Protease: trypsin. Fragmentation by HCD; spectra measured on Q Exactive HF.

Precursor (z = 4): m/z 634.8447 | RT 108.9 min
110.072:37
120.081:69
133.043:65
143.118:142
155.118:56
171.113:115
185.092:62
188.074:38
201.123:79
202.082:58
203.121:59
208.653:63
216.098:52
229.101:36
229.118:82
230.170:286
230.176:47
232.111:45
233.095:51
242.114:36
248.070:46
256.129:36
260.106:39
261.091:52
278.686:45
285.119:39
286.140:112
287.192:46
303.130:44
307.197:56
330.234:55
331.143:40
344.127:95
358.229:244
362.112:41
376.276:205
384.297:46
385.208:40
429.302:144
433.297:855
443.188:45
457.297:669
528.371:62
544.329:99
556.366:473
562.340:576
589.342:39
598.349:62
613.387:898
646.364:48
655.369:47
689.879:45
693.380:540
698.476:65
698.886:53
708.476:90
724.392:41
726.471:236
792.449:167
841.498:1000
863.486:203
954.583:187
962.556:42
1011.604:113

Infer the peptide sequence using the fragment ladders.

The 4+ precursor ion, m/z 634.8447, has neutral mass 2535.350 Da.

y ions in order from the C-terminus, measured from water plus a proton (19.018):
y1 376.276: +357.258 = K(+229.16)
y2 433.297: +57.021 = G
y3 562.340: +129.043 = E
y4 693.380: +131.040 = M
y5 792.449: +99.069 = V
y6 863.486: +71.037 = A
y7 962.556: +99.070 = V
Remainder from the last y ion to MH+: 1573.80 = an unassigned stretch

In the b series, reading runs from the N-terminus and begins at a proton (1.007):
b1 287.192: +286.185 = G with the terminal +229.16
b2 358.229: +71.037 = A
b3 457.297: +99.068 = V
b4 556.366: +99.069 = V
b5 613.387: +57.021 = G
b6 726.471: +113.084 = L/I
b7 841.498: +115.027 = D
b8 954.583: +113.085 = L/I
b9 1011.604: +57.021 = G

The complement of y 962.556 lies 563.20 from b 1011.604: an unassigned stretch

The steps fix (+229.16)-GAVVGLDLG(563.20 Da)VAVMEGK(+229.16), where a mass stands for residues that they leave open. Any L could be I.

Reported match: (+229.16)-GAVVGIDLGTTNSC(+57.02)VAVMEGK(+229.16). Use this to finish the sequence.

563.20: TTNSC(+57.02), 563.201 by calculation
The whole peptide comes to 2535.344 Da, against 2535.350 measured.

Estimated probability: 0.99
Peak annotations:
C(cam) immonium: 133.043
int(AV-CO): 143.118
int(AV): 171.113
int(ID-CO): 201.123
int(NS): 202.082
int(TN): 216.098
int(ID): 229.118
cleaved tag: 230.170
int(C(+57.02)V-CO): 232.111
int(ME-CO): 233.095
int(SC(+57.02)): 248.070
int(C(+57.02)V): 260.106
int(ME): 261.091
int(TNS-H2O): 285.119
int(GID): 286.140
b(1)+: 287.192
int(TNS): 303.130
a(2)+: 330.234
int(C(+57.02)VA): 331.143
b(2)+: 358.229
int(NSC(+57.02)): 362.112
y(1)+: 376.276
int(VGID): 385.208
a(3)+: 429.302
y(2)+: 433.297
b(3)+: 457.297
a(4)+: 528.371
y(3)-H2O+: 544.329
b(4)+: 556.366
y(3)+: 562.340
b(5)+: 613.387
y(4)+: 693.380
a(6)+: 698.476
b(6)+: 726.471
y(5)+: 792.449
b(7)+: 841.498
y(6)+: 863.486
b(8)+: 954.583
y(7)+: 962.556
b(9)+: 1011.604